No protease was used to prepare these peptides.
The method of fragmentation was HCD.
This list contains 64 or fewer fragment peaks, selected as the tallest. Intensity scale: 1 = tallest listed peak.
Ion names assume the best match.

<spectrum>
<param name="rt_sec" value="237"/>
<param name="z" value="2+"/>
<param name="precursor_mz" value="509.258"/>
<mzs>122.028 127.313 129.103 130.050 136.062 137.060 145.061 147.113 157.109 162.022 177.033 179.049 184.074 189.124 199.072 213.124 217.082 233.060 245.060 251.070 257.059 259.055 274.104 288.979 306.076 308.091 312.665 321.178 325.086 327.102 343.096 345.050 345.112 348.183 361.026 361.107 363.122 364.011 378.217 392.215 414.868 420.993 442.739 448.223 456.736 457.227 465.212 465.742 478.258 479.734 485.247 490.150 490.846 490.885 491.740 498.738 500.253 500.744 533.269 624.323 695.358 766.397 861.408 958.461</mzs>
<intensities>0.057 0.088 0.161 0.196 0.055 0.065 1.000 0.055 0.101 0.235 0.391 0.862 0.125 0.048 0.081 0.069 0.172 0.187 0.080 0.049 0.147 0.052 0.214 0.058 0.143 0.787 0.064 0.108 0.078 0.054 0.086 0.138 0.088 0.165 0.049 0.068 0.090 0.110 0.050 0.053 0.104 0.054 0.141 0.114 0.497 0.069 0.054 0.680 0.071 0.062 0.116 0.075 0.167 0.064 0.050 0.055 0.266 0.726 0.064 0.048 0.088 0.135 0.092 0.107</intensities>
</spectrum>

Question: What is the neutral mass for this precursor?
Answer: Take the m/z, subtract 1.00728, multiply what remains by 2, and you get 1016.501 Da.

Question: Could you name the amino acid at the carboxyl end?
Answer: Serine (S).

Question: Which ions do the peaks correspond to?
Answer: 217.08 -> y2-H2O; 312.67 -> b5-NH3^2; 321.18 -> b5^2; 348.18 -> b6-NH3^2; 392.22 -> b7^2; 448.22 -> b8-NH3^2; 456.74 -> b8^2; 485.25 -> b4; 500.25 -> parent-H2O^2; 500.74 -> parent-NH3^2; 533.27 -> y5; 624.32 -> b5-NH3; 695.36 -> b6-NH3; 766.40 -> b7-NH3; 861.41 -> y8

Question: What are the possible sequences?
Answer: RAQERAAES
Certainty: confident

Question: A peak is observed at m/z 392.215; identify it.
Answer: m/z 392.215, ion b7^2, the first 7 residues (RAQERAA), charge 2+.